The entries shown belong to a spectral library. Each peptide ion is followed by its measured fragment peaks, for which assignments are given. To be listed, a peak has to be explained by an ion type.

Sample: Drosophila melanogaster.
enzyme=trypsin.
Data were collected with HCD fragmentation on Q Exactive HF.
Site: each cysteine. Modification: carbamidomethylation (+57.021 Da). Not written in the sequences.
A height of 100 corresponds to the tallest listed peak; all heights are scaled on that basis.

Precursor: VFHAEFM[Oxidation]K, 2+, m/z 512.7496
72.082 53 V immonium
84.045 19 E-H2O immonium
84.081 45 K-NH3 immonium
102.055 5 E immonium
110.072 100 H immonium
120.081 96 F immonium
129.102 71 y1-H2O
130.087 30 y1-NH3
147.113 50 y1
219.149 55 a2
230.148 11 y2-CH4SO
294.149 11 y2
320.135 5 internal HAE-H2O
338.145 8 internal HAE
357.682 84 y6-CH4SO++
377.218 5 y3-CH4SO
384.206 22 b3
389.682 77 y6++
431.216 16 y7-CH4SO++
441.215 14 y3
455.238 5 b4
463.219 19 y7++
485.216 19 internal FHAE
506.260 14 y4-CH4SO
570.262 6 y4
577.298 49 y5-CH4SO
584.284 5 b5
641.295 37 y5
731.362 4 b6
778.358 20 y6
Chance of being right: 99%

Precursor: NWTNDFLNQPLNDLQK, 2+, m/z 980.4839
147.112 5 y1
159.091 24 W immonium
216.099 3 internal TN
228.134 4 internal LN
230.077 4 internal ND
233.164 5 internal FL-CO
257.160 4 y2-H2O
258.144 11 y2-NH3
261.160 8 internal FL
273.135 45 a2
275.170 4 y2
284.102 16 b2-NH3
301.130 35 b2
325.185 3 internal PLN
331.124 4 internal TND
343.160 8 internal LND
377.145 4 internal NDF
384.169 4 b3-H2O
388.254 8 y3
402.175 9 b3
440.212 17 internal PLND
503.279 13 y4
553.297 5 internal PLNDL
614.220 4 b5-NH3
617.326 18 y5
631.242 4 b5
761.287 3 b6-NH3
809.452 4 y7-H2O
810.451 6 y7-NH3
827.463 100 y7
874.377 8 b7-NH3
937.512 5 y8-H2O
938.495 16 y8-NH3
955.525 3 y8
1052.533 4 y9-NH3
1069.564 30 y9
1165.619 3 y10-NH3
1182.646 19 y10
1329.701 12 y11
1444.739 9 y12
1558.772 14 y13
1659.822 13 y14
Chance of being right: 99%